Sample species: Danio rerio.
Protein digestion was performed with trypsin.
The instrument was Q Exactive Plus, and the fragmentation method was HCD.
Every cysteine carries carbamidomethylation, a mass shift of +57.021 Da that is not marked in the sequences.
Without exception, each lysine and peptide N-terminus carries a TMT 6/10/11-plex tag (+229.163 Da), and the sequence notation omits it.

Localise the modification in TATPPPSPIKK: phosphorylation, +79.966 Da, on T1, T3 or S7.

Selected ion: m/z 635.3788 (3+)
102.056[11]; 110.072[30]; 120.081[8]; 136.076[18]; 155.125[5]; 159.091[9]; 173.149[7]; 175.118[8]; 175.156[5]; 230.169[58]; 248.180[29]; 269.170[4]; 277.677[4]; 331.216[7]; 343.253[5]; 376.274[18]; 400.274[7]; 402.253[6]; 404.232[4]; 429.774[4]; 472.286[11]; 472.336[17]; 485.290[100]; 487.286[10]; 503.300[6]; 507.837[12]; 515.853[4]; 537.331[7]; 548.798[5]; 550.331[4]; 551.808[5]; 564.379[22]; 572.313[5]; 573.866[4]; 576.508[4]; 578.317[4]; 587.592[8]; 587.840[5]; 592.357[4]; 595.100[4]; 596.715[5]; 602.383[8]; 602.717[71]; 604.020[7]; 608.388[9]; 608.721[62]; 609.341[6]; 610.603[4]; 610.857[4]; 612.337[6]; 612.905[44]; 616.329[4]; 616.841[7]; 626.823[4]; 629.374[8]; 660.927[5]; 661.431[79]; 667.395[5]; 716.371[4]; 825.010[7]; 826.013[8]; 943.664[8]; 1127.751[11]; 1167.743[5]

The evidence from b1 at 331.216 and b2 at 402.253 fits T3 and not T1. The modification must be on T3, not on S7, to fit y6(2+) at 564.379, y7(2+) at 612.905 and y8(2+) at 661.431. The modification is placed on T3, which gives TAT(+79.97)PPPSPIKK.

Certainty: very strong, 99%
Fragment matches:
y1 376.27
y4 943.66
y4(2+) 472.34
y5(2+) 515.85
y6 1127.75
y6(2+) 564.38
y7(2+) 612.91
y8(2+) 661.43
b1 331.22
b2 402.25
b3-98 485.29
precursor-98(3+) 602.72
precursor-18(3+) 629.37
intact tag 230.17